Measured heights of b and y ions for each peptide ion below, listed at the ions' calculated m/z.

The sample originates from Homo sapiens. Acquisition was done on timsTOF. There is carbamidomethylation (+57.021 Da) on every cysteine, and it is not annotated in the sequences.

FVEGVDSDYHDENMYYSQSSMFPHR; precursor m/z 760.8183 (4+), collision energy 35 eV
409.231 | 100 y3; 556.299 | 42 y4; 620.282 | 98 y10++; 774.372 | 34 y6; 861.404 | 63 y7; 989.462 | 36 y8;
1076.494 | 86 y9; 1096.452 | 67 y17++

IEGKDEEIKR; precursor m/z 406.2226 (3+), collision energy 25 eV
303.214 | 26 y2; 395.209 | 24 y6++; 401.185 | 42 b7++; 416.298 | 31 y3; 459.256 | 39 y7++; 487.767 | 34 y8++;
543.277 | 100 b5; 545.341 | 28 y4; 552.288 | 39 y9++; 672.320 | 16 b6; 674.383 | 30 y5; 789.410 | 12 y6

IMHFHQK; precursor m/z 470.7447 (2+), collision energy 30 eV
382.191 | 79 b3; 412.230 | 31 y3; 559.299 | 100 y4; 696.358 | 65 y5; 794.377 | 36 b6; 827.398 | 31 y6

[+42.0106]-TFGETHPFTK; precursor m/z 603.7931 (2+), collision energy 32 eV
291.134 | 61 b2; 395.229 | 53 y3; 477.198 | 78 b4; 492.282 | 74 y4; 578.246 | 46 b5; 715.305 | 37 b6;
730.388 | 68 y6; 859.431 | 46 y7; 916.452 | 100 y8; 959.426 | 72 b8; 1063.521 | 53 y9

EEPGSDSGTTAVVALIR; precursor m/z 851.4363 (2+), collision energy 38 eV
259.092 | 39 b2; 288.203 | 30 y2; 401.287 | 83 y3; 472.324 | 80 y4; 500.199 | 48 b5; 571.393 | 100 y5;
615.226 | 26 b6; 670.461 | 22 y6; 702.258 | 21 b7; 741.498 | 32 y7; 759.279 | 62 b8; 842.546 | 56 y8;
860.327 | 24 b9; 943.594 | 32 y9; 961.375 | 47 b10; 1000.615 | 41 y10; 1032.412 | 84 b11; 1087.647 | 72 y11;
1131.480 | 28 b12; 1202.674 | 26 y12; 1289.706 | 27 y13; 1301.586 | 31 b14; 1346.727 | 14 y14; 1414.670 | 34 b15;
1443.780 | 21 y15

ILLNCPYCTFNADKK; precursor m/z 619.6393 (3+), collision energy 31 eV
275.208 | 46 y2; 340.259 | 40 b3; 390.235 | 30 y3; 454.302 | 35 b4; 461.272 | 31 y4; 492.234 | 61 y8++;
575.315 | 42 y5; 614.333 | 28 b5; 622.292 | 81 y10++; 702.308 | 80 y11++; 722.383 | 27 y6; 759.329 | 50 y12++;
815.871 | 100 y13++; 823.431 | 23 y7; 872.413 | 32 y14++; 874.449 | 27 b7; 983.461 | 50 y8; 1146.525 | 28 y9;
1243.578 | 48 y10

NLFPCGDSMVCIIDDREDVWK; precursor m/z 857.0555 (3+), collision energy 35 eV
228.134 | 32 b2; 375.203 | 46 b3; 474.233 | 14 y7++; 774.380 | 39 y12++; 969.440 | 22 y16++; 1049.456 | 19 y17++;
1097.982 | 100 y18++; 1171.516 | 45 y19++; 1175.569 | 25 y9

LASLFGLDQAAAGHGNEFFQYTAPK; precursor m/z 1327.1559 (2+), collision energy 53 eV
579.314 | 65 y5; 707.372 | 100 y6; 1158.615 | 60 b12; 1301.616 | 73 y11; 1438.675 | 60 y12

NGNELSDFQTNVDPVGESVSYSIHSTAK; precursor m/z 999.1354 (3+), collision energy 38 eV
415.157 | 27 b4; 528.241 | 39 b5; 656.373 | 55 y6; 781.396 | 61 y15++; 838.910 | 65 y16++; 888.444 | 100 y17++;
993.500 | 25 y9; 995.989 | 63 y19++; 1005.427 | 27 b9; 1060.019 | 50 y20++; 1092.568 | 24 y10; 1106.475 | 45 b10;
1291.125 | 39 y24++; 1355.646 | 65 y25++

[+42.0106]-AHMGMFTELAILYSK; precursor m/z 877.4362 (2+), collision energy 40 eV
234.145 | 51 y2; 251.114 | 66 b2; 382.154 | 48 b3; 397.208 | 100 y3; 439.176 | 80 b4; 510.292 | 35 y4;
570.216 | 46 b5; 623.376 | 37 y5; 694.413 | 20 y6; 717.285 | 30 b6; 807.497 | 24 y7; 818.332 | 25 b7;
936.540 | 35 y8; 947.375 | 35 b8; 1037.588 | 22 y9; 1060.459 | 54 b9; 1131.496 | 19 b10; 1184.656 | 31 y10;
1244.580 | 39 b11; 1315.697 | 22 y11; 1357.664 | 22 b12; 1372.718 | 21 y12; 1503.759 | 30 y13